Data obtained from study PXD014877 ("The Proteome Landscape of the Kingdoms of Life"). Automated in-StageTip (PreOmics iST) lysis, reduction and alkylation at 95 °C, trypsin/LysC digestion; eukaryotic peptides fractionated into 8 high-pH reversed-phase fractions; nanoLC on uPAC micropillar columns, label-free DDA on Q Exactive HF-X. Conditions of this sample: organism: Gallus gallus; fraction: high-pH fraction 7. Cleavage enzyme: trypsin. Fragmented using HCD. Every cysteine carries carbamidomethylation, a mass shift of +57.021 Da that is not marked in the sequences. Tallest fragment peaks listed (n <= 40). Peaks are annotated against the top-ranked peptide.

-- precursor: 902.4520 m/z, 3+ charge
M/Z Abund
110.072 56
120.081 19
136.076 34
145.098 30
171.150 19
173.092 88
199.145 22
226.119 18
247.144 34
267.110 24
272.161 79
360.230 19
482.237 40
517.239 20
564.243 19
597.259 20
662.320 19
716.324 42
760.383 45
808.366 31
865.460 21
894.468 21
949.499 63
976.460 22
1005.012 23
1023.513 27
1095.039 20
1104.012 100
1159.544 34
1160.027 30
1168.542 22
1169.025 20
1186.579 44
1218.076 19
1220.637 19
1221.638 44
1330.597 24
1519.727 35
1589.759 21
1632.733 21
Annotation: 949.50 (y17++) | 110.07 (immonium H) | 760.38 (b13++) | 1186.58 (b10) | 482.24 (y4) | 1519.73 (y13) | 136.08 (immonium Y) | 808.37 (b6) | 1023.51 (y9) | 1005.01 (y18-NH3++) | 1168.54 (y10-H2O) | 976.46 (b8) | 894.47 (y8) | 865.46 (y15++) | 1095.04 (y19++) | 597.26 (y5) | 517.24 (b4) | 662.32 (y11++) | 226.12 (int. PQ)
Top candidate: YPQQYQPAPLPVHYELLADGYSR (high)
Mods: none; Theoretical neutral mass: 2704.3286 Da; Error: +2.1 ppm; Share of listed intensity explained: 45%; Source protein: Putative RNA-binding protein 15B (RBM15B, A0A8V1A818); Residues: 528-550; Neutral mass: 2704.334 Da; Order not fixed by the main ion series: Y1-Q4, Y5-Q6, P7-A8, P9-L10, P11-V12, L16-A18, G20-R23